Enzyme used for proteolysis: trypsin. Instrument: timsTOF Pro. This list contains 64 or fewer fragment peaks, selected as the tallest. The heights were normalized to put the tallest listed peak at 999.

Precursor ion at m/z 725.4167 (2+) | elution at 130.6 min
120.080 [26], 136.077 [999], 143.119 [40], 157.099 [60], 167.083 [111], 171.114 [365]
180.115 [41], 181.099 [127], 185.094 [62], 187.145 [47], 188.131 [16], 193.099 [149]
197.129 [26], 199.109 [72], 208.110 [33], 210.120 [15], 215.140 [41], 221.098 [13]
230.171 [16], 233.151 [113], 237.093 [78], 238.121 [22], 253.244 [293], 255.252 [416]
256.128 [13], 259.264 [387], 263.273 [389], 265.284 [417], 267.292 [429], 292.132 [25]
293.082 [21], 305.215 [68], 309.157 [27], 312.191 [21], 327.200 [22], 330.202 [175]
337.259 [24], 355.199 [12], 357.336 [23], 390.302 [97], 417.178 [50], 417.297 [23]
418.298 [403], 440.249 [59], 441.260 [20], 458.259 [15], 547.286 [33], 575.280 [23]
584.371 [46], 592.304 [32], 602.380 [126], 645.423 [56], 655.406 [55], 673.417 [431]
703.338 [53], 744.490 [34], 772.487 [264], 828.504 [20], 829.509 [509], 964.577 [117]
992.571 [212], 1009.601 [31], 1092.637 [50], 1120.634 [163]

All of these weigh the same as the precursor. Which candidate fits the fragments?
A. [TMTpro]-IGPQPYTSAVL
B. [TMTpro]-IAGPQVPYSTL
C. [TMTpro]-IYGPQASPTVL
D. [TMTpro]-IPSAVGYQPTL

D, sequence [TMTpro]-IPSAVGYQPTL.

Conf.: near certain
Peak annotations:
136.08 → imm. Y
143.12 → int(AV-CO)
171.11 → int(AV)
199.11 → int(PT)
215.14 → y2-H2O
233.15 → y2
256.13 → int(PSA)
305.22 → intact tag
312.19 → y3-H2O
330.20 → y3
355.20 → int(PSAV)
390.30 → a1
418.30 → b1
440.25 → y4-H2O
458.26 → y4
575.28 → int(PSAVGY)
584.37 → b3-H2O
602.38 → b3
645.42 → a4
655.41 → b4-H2O
673.42 → b4
744.49 → a5
772.49 → b5
829.51 → b6
964.58 → a7
992.57 → b7
1092.64 → a8
1120.63 → b8